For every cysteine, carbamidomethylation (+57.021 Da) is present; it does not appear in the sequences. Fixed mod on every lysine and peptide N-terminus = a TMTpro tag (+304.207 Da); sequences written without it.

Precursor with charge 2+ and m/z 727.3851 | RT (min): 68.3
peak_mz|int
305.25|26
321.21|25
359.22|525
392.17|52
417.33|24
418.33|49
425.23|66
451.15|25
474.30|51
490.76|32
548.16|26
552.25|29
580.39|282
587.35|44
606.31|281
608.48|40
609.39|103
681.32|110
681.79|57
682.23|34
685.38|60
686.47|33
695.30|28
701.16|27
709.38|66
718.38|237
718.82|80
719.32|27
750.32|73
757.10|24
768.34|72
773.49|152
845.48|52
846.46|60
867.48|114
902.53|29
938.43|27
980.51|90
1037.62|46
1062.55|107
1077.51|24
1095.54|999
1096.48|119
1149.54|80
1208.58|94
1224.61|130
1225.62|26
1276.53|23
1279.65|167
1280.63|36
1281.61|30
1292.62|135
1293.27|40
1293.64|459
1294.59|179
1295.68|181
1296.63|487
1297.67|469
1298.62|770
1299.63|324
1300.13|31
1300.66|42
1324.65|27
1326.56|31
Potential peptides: {"SCESVLDLAR": "high"}
Mods: only the fixed ones
Calculated monoisotopic mass: 1452.7567 Da
Precursor error: -0.7 ppm
Explained intensity: 38%
Cleavages seen: 9 of 9
Protein match: Glycerol-3-phosphate dehydrogenase [NAD(P)+] (gpsA, A0A291QH40)
Residues: 294-303
Species: Streptomyces formicae
Neutral mass: 1452.756 Da
Residues the ladder does not order: none
Ions assigned:
- y3, 359.22
- b1, 392.17
- y4, 474.30
- b2, 552.25
- y5, 587.35
- b3, 681.32
- precursor-H2O++, 718.38
- b4-H2O, 750.32
- b4, 768.34
- y7, 773.49
- b5, 867.48
- y8, 902.53
- b6, 980.51
- y9, 1062.55
- b7-H2O, 1077.51
- b7, 1095.54
- b7 isotope, 1096.48
- b8, 1208.58
- b9, 1279.65
- b9 isotope, 1280.63

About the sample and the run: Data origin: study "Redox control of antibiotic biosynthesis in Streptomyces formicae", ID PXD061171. Organism(s): Streptomyces formicae. Proteolytic enzyme: trypsin. The peptide ions were fragmented by CID; the mass spectrometer was Orbitrap Eclipse. MS2 resolution: low (0.5 m/z tolerance).